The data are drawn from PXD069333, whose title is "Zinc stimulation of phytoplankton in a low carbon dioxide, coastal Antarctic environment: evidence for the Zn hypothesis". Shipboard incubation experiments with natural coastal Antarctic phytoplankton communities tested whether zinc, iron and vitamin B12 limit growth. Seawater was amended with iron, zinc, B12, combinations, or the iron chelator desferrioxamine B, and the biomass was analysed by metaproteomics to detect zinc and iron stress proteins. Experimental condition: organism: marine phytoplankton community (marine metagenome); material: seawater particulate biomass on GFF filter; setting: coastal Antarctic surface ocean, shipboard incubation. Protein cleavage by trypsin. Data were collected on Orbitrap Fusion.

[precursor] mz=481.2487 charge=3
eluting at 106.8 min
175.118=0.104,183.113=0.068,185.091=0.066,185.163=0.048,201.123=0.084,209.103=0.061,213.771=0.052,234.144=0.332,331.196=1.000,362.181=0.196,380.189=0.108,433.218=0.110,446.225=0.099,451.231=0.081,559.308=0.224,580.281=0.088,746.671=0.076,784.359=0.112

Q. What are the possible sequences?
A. {"ELHAFGEVLDPSK": 0.99}

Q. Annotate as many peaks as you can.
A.
mz,ion
331.196,y3
234.144,y2
559.308,y5
362.181,b3-H2O
784.359,b7
433.218,b4-H2O
380.189,b3
446.225,y4
580.281,b5-H2O
451.231,b4
185.091,internal PS
209.103,internal HA

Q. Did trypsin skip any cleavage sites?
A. No missed cleavages.

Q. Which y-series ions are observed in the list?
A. y2, y3, y4 and y5.